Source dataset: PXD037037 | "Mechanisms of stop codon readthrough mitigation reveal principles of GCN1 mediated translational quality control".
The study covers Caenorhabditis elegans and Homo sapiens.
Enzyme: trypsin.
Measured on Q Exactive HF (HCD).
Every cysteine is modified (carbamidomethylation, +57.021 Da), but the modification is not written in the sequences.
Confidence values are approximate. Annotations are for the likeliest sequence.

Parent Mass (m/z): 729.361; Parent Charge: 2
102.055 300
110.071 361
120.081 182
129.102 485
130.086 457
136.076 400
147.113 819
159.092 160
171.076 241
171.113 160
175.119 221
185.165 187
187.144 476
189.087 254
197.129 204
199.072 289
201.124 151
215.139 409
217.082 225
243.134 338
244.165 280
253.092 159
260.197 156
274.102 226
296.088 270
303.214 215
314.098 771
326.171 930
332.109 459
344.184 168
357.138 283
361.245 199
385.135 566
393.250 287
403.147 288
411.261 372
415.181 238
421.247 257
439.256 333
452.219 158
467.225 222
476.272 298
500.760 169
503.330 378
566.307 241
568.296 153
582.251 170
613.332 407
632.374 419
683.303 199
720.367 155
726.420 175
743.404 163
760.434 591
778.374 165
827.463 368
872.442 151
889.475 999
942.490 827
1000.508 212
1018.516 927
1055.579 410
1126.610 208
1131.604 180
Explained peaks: 147.113 y1, 260.197 y2, 361.245 y3, 476.272 y4, 613.332 y5, 726.420 y6, 827.463 y7, 942.490 y8, 1055.579 y9, 1126.610 y10, 217.082 b2, 332.109 b3, 403.147 b4, 129.102 y1-18, 130.086 y1-17, 199.072 b2-18, 314.098 b3-18, 385.135 b4-18, 102.055 a1, 189.087 a2, 274.102 internal-SDA, 415.181 internal-DALD, 467.225 internal-DTLH, 110.071 immonium H
Peptide call: ESDALDTLHDTIK
Confidence: 99%
Could also be: n/a
Intensity explained: 43%
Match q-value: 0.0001
Protein's organism: Caenorhabditis elegans
Measured neutral mass: 1456.707 Da